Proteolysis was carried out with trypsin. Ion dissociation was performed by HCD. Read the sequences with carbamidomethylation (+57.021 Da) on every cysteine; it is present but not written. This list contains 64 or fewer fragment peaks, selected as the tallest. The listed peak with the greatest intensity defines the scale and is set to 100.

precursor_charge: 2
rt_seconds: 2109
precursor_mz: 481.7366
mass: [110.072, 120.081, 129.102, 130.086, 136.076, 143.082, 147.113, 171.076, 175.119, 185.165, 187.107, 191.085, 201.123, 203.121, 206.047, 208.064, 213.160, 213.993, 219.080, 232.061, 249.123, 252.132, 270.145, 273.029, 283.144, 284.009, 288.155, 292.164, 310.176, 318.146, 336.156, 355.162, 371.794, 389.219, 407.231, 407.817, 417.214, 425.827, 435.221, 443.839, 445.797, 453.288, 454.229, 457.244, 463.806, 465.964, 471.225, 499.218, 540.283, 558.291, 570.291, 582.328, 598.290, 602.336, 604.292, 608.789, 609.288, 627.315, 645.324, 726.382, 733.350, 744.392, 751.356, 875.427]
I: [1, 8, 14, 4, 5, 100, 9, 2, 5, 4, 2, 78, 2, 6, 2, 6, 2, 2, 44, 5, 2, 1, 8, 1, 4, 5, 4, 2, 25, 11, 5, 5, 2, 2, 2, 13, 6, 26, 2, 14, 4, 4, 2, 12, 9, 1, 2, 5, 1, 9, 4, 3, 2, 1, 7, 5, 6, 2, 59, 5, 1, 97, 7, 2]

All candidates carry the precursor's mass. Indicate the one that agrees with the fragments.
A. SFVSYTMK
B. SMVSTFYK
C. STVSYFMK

B
Number of matched b and y ions: 2 for A, 9 for B and 3 for C.

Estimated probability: 0.99
Peak labels: 147.11: y_1 +K | 310.18: y_2 +Y | 457.24: y_3 +F | 558.29: y_4 +T | 645.32: y_5 +S | 744.39: y_6 +V | 875.43: y_7 +M | 219.08: b_2 +SM | 318.15: b_3 +V | 129.10: y_1-H2O | 130.09: y_1-NH3 | 292.16: y_2-H2O | 540.28: y_4-H2O | 627.32: y_5-H2O | 726.38: y_6-H2O | 191.09: a_2 | 187.11: int. VS | 249.12: int. TF | 270.15: int. VST-H2O | 288.16: int. VST | 336.16: int. STF | 435.22: int. VSTF | 499.22: int. STFY | 120.08: immonium F | 136.08: immonium Y